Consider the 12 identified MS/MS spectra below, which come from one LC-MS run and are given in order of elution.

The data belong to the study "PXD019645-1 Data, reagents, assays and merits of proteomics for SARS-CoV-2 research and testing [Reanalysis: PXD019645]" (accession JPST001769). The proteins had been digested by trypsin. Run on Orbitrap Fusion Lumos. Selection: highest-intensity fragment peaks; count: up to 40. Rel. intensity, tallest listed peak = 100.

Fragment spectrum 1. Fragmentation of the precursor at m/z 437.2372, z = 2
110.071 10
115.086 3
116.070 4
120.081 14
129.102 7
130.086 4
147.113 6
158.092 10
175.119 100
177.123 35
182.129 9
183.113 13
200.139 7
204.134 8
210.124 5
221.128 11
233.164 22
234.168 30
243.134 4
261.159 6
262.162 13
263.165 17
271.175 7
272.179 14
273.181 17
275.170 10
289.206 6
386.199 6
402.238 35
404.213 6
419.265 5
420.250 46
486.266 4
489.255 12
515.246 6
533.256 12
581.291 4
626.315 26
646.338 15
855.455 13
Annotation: 129.102 y1-H2O, 130.086 y1-NH3, 147.113 y1, 200.139 a2, 204.134 y2, 210.124 b2-H2O, 275.170 y3, 386.199 y4-H2O, 404.213 y4, 515.246 y5-H2O, 533.256 y5, 581.291 b5-H2O, 646.338 y6
Peptide candidates:
1. QVIEEAGK (99%)
Precursor mass error: -0.6 ppm | Explained intensity: 16% | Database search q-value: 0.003

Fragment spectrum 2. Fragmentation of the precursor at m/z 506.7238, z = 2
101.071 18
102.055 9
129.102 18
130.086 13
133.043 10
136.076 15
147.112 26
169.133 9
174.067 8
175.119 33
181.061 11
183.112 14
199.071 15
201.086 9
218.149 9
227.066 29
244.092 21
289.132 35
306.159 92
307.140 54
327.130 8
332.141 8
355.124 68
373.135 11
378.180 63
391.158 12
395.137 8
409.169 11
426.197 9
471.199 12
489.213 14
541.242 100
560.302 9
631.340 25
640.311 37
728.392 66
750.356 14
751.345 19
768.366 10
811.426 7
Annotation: 101.071 immonium Q, 102.055 a1, 129.102 y1-H2O, 130.086 y1-NH3, 133.043 immonium C(cam), 136.076 immonium Y, 147.112 y1, 227.066 b2-H2O, 244.092 int DQ, 289.132 y2-H2O, 307.140 y2, 355.124 b3-H2O, 373.135 b3, 378.180 y3, 395.137 int YAC[+57.0215], 541.242 y4, 640.311 y5, 751.345 y6-NH3, 768.366 y6
Peptide candidates:
1. EDQVYAC[+57.0215]K (99%)
Precursor mass error: -0.1 ppm | Explained intensity: 59% | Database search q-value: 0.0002

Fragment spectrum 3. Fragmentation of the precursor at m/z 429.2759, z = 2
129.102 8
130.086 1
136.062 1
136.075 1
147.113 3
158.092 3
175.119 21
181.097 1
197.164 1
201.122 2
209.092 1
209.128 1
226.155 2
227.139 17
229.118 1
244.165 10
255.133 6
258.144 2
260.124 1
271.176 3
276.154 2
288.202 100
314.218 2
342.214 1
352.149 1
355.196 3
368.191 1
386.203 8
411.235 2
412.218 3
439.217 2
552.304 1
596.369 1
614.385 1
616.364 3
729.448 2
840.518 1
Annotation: 129.102 y1-H2O, 130.086 y1-NH3, 147.113 y1, 226.155 y2-H2O, 227.139 y2-NH3, 244.165 y2, 596.369 b6-H2O, 614.385 b6, 616.364 y6, 729.448 y7
Peptide candidates:
1. KLSATIPK (95%)
Precursor mass error: -1.1 ppm | Explained intensity: 22% | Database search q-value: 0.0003

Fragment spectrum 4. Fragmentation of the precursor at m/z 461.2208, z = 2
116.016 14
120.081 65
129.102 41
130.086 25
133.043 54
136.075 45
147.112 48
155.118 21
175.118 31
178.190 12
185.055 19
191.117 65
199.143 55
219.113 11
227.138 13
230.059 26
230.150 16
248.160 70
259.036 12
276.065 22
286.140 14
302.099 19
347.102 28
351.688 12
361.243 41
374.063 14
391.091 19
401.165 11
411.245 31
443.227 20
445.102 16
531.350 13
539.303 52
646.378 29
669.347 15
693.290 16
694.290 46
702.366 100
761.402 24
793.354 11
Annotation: 129.102 y1-H2O, 130.086 y1-NH3, 133.043 a1, 147.112 y1, 230.150 y2-H2O, 248.160 y2, 276.065 b2, 286.140 int DAV, 302.099 int DDA, 361.243 y3, 391.091 b3, 401.165 int DDAV, 531.350 y5, 646.378 y6, 761.402 y7
Peptide candidates:
1. C[+57.0215]DDAVITK (99%)
Precursor mass error: -0.3 ppm | Explained intensity: 37% | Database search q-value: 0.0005

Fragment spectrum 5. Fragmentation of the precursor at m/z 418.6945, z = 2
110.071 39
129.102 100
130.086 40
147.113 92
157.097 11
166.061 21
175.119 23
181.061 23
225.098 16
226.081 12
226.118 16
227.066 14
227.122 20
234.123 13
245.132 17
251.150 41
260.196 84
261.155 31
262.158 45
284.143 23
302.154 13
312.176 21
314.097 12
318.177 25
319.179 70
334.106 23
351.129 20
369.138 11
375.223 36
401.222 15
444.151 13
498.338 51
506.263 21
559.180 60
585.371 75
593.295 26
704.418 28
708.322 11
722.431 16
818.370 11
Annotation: 129.102 y1-H2O, 130.086 y1-NH3, 147.113 y1, 226.081 b2-H2O, 227.066 b2-NH3, 260.196 y2, 314.097 b3-NH3, 334.106 int DSM, 375.223 y3, 444.151 b4-H2O, 506.263 y4, 559.180 b5-H2O, 593.295 y5, 708.322 y6
Peptide candidates:
1. QDSMDLK (99%)
Precursor mass error: -0.1 ppm | Explained intensity: 44% | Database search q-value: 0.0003

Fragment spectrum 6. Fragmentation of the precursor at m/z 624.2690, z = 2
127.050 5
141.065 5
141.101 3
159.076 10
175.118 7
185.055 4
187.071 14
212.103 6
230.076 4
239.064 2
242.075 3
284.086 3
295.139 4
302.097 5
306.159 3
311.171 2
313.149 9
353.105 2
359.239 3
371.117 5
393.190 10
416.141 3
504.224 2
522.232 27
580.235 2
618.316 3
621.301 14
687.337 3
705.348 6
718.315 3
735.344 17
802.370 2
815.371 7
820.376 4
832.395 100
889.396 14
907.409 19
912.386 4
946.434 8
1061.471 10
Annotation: 159.076 a2, 175.118 y1, 187.071 b2, 212.103 int NP, 230.076 int DN, 284.086 b3-H2O, 302.097 b3, 306.159 y2, 311.171 int PNV, 393.190 y3, 416.141 b4, 504.224 y4-H2O, 522.232 y4, 621.301 y5, 718.315 y6-NH3, 735.344 y6, 815.371 y7-NH3, 832.395 y7, 946.434 y8, 1061.471 y9
Peptide candidates:
1. GEDNPNVESMR (99%)
Precursor mass error: -1.1 ppm | Explained intensity: 71% | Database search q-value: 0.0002

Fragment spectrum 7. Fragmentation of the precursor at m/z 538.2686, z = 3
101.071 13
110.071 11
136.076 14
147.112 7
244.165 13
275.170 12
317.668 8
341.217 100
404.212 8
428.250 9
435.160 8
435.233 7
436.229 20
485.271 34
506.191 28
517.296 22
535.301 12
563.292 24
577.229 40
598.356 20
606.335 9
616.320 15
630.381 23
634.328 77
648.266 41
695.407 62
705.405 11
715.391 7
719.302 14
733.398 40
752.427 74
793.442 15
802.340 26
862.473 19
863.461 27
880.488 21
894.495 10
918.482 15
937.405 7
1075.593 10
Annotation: 110.071 immonium H, 136.076 immonium Y, 147.112 y1, 275.170 y3, 404.212 y4, 506.191 b4, 517.296 y5, 577.229 b5, 630.381 y6, 648.266 b6, 719.302 b7, 793.442 y7, 802.340 b8-H2O, 894.495 y8
Peptide candidates:
1. HC[+57.0215]HAAAATYILEAGK (99%)
Precursor mass error: +0.7 ppm | Explained intensity: 29% | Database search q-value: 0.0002

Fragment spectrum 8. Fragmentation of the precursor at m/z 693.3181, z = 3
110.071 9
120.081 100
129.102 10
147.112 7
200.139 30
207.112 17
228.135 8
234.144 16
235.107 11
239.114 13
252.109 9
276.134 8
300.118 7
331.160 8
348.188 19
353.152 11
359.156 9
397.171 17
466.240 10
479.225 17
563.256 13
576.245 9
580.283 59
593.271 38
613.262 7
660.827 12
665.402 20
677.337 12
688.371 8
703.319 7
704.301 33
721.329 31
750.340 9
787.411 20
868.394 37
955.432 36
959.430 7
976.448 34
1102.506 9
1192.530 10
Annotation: 110.071 immonium H, 120.081 immonium F, 129.102 y1-H2O, 147.112 y1, 200.139 a2, 207.112 int FS-CO, 228.135 b2, 234.144 y2, 235.107 int FS, 239.114 int TH, 252.109 int HN, 276.134 int FQ, 300.118 int PSD, 331.160 y3-NH3, 348.188 y3, 397.171 int PPSD, 466.240 b4, 479.225 y4, 563.256 b5-NH3, 576.245 y5-NH3, 580.283 b5, 593.271 y5, 677.337 b6, 703.319 y6-H2O, 704.301 y6-NH3, 721.329 y6, 868.394 y7, 955.432 y8, 959.430 b9-NH3, 976.448 b9, 1102.506 y9, 1192.530 b11-H2O
Peptide candidates:
1. NLTHNPPSDFSFQNMNSK (99%)
Precursor mass error: +0.1 ppm | Explained intensity: 87% | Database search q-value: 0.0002

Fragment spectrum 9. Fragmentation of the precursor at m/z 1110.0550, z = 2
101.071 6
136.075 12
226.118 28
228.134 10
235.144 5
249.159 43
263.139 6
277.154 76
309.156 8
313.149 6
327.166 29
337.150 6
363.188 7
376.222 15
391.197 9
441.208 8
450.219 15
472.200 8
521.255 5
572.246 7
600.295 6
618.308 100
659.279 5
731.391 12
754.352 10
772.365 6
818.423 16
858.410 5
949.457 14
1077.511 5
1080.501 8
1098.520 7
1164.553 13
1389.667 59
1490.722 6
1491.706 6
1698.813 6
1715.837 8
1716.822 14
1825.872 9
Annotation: 101.071 immonium Q, 136.075 immonium Y, 226.118 int QP, 228.134 int VQ, 235.144 int YV-CO, 249.159 a2, 263.139 int YV, 277.154 b2, 309.156 int PQT-H2O, 313.149 int PQS, 327.166 int PQT, 363.188 y3, 376.222 b3, 391.197 int YVQ, 441.208 int PQSQ, 450.219 y4, 472.200 int PASSE, 521.255 y5, 572.246 int PQSQM, 600.295 y6-H2O, 618.308 y6, 659.279 int PQSQMS, 731.391 y7, 818.423 y8, 858.410 y16 2+, 949.457 y9, 1164.553 y11, 1389.667 y13, 1490.722 y14, 1715.837 y16, 1825.872 y17-H2O
Peptide candidates:
1. IYVQPQTPQSQMSLPASSEK (99%)
Precursor mass error: +0.7 ppm | Explained intensity: 89% | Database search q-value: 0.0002

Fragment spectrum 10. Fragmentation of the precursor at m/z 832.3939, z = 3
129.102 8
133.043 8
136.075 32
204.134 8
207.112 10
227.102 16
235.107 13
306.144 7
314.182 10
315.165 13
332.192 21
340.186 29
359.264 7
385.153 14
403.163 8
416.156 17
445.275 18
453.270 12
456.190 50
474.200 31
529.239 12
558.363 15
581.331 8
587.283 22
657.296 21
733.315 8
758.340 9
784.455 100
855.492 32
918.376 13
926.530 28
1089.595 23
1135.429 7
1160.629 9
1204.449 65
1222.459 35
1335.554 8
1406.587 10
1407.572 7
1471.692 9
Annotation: 129.102 y1-H2O, 133.043 immonium C(cam), 136.075 immonium Y, 204.134 y2, 207.112 int AY-CO, 227.102 int PE, 235.107 int AY, 306.144 int AYA, 314.182 y3-H2O, 315.165 y3-NH3, 332.192 y3, 340.186 int PEL, 416.156 b3, 445.275 y4, 453.270 int PELI, 529.239 b4, 558.363 y5, 581.331 int PELIQ, 657.296 b5, 758.340 b6, 784.455 y7, 855.492 y8, 918.376 b7, 926.530 y9, 1089.595 y10, 1135.429 b9, 1160.629 y11, 1204.449 b10-H2O, 1222.459 b10, 1335.554 b11, 1406.587 b12
Peptide candidates:
1. DYHLQTC[+57.0215]C[+57.0215]GSLAYAAPELIQGK (99%)
Precursor mass error: -0.9 ppm | Explained intensity: 80% | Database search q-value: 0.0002

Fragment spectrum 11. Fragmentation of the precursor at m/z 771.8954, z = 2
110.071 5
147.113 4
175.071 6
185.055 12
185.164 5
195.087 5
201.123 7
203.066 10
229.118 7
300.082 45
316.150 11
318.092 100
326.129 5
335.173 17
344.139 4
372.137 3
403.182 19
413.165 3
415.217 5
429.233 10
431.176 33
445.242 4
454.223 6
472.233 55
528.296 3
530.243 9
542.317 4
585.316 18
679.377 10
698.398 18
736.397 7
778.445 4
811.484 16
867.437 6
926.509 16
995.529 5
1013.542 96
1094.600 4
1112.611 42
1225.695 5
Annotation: 110.071 immonium H, 147.113 y1, 175.071 a2, 185.055 b2-H2O, 195.087 int HG, 201.123 int DL-CO, 203.066 b2, 229.118 int DL, 300.082 b3-H2O, 316.150 int SDL, 318.092 b3, 326.129 int HGM, 335.173 y3, 403.182 a4, 413.165 b4-H2O, 415.217 int SDLV, 429.233 int SDIL, 431.176 b4, 454.223 y4-H2O, 472.233 y4, 530.243 b5, 585.316 y5, 698.398 y6, 811.484 y7, 926.509 y8, 995.529 y9-H2O, 1013.542 y9, 1094.600 y10-H2O, 1112.611 y10, 1225.695 y11
Peptide candidates:
1. DSDLVSDILIHGMK (99%)
Precursor mass error: +0.2 ppm | Explained intensity: 92% | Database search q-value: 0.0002

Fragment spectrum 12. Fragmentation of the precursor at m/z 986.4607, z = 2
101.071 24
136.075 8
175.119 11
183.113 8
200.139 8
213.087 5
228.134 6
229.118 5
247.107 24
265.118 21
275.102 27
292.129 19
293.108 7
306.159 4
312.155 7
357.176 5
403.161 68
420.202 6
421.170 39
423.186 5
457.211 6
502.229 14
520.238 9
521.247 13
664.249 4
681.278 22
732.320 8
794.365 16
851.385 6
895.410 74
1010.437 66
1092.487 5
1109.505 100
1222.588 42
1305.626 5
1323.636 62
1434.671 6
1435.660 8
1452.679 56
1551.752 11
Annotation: 101.071 immonium Q, 136.075 immonium Y, 175.119 y1, 200.139 int QV-CO, 228.134 int QV, 229.118 int VE, 265.118 a2, 275.102 b2-H2O, 292.129 int YQ, 306.159 y2, 357.176 int QVE, 403.161 b3-H2O, 420.202 y3, 421.170 b3, 502.229 b4-H2O, 520.238 b4, 521.247 y4, 664.249 y5-NH3, 681.278 y5, 732.320 b6-H2O, 794.365 y6, 895.410 y7, 1010.437 y8, 1092.487 y9-NH3, 1109.505 y9, 1222.588 y10, 1305.626 y11-H2O, 1323.636 y11, 1435.660 y12-NH3, 1452.679 y12, 1551.752 y13
Peptide candidates:
1. EYQVETIVDTLC[+57.0215]TNMR (99%)
Precursor mass error: -0.5 ppm | Explained intensity: 91% | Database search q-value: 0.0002